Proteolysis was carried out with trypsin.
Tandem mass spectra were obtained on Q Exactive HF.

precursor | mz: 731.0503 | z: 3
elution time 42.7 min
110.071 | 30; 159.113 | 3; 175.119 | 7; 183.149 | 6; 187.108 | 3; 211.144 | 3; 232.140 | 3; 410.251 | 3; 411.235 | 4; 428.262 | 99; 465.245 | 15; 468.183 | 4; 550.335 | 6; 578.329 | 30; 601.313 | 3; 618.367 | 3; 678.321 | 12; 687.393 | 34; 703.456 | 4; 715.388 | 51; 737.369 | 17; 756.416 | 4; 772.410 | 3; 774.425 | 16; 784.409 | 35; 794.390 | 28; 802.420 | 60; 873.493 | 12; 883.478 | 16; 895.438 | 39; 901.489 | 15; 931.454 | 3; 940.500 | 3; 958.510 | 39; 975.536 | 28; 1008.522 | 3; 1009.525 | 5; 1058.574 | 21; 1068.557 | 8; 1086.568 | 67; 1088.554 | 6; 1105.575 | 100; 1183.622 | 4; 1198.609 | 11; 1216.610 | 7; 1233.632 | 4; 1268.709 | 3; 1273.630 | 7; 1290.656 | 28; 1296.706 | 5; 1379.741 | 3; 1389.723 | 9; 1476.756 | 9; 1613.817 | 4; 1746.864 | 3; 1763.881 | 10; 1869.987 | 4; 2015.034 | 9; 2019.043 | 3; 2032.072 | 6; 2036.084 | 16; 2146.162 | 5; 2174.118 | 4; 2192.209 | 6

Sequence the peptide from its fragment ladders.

Precursor record: m/z 731.0503 | charge 3+ | neutral mass 2190.129 Da.

Start at 19.018 (water plus a proton) and follow the y series from the C-terminus:
y1 175.119: +156.101 = R
y2 232.140: +57.021 = G
y4 428.262: +196.122 = a gap that could be P + V
y? 737.369: +309.107 = a stretch of undetermined residues
y? 794.390: +57.021 = G
y? 895.438: +101.048 = T
y? 1008.522: +113.084 = L/I
y? 1105.575: +97.053 = P
y? 1233.632: +128.057 = Q
y? 1290.656: +57.024 = G
y? 1389.723: +99.067 = V
y? 1476.756: +87.033 = S
y? 1613.817: +137.061 = H
Delta mass, final y ion to intact peptide (MH+): 577.32 = a gap that could be C(+57.02) + L/I, or S + W, after taking off the terminal +304.21

Here is the b series, read from the N-terminus and starting from a proton (1.007):
b1 465.245: +464.238 = C(+57.02) with the terminal +304.21
b2 578.329: +113.084 = L/I
b3 715.388: +137.059 = H
b4 802.420: +87.032 = S
b5 901.489: +99.069 = V
b6 958.510: +57.021 = G
b7 1086.568: +128.058 = Q
b8 1183.622: +97.054 = P
b9 1296.706: +113.084 = L/I
b? 1763.881: +467.175 = a stretch of undetermined residues

From these steps alone: (tmtpro)-C(cam)LHSVGQPLTG(309.107 Da)(196.122 Da)GR. Mass does not tell L from I, so L stands for either.

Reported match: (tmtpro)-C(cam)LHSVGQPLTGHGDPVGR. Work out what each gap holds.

309.107 Da is HGD, whose residues add up to 309.107.
196.122 Da is PV, whose residues add up to 196.121.
The peptide's calculated mass is 2190.129 Da.

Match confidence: 0.99
Interpreted peaks: 175.119 [y_1], 232.140 [y_2], 428.262 [y_4], 737.369 [y_7], 794.390 [y_8], 895.438 [y_9], 1008.522 [y_10], 1105.575 [y_11], 1233.632 [y_12], 1290.656 [y_13], 1389.723 [y_14], 1476.756 [y_15], 1613.817 [y_16], 465.245 [b_1], 578.329 [b_2], 715.388 [b_3], 802.420 [b_4], 901.489 [b_5], 958.510 [b_6], 1086.568 [b_7], 1183.622 [b_8], 1296.706 [b_9], 1763.881 [b_14], 410.251 [y_4-H2O], 411.235 [y_4-NH3], 1088.554 [y_11-NH3], 1216.610 [y_12-NH3], 1273.630 [y_13-NH3], 784.409 [b_4-H2O], 883.478 [b_5-H2O], 940.500 [b_6-H2O], 1068.557 [b_7-H2O], 1379.741 [b_10-H2O], 1746.864 [b_14-NH3], 550.335 [a_2], 687.393 [a_3], 774.425 [a_4], 873.493 [a_5], 1058.574 [a_7], 1268.709 [a_9], 159.113 [int(SV-CO)], 183.149 [int(PL-CO)], 187.108 [int(SV)], 211.144 [int(PL)], 110.071 [imm H]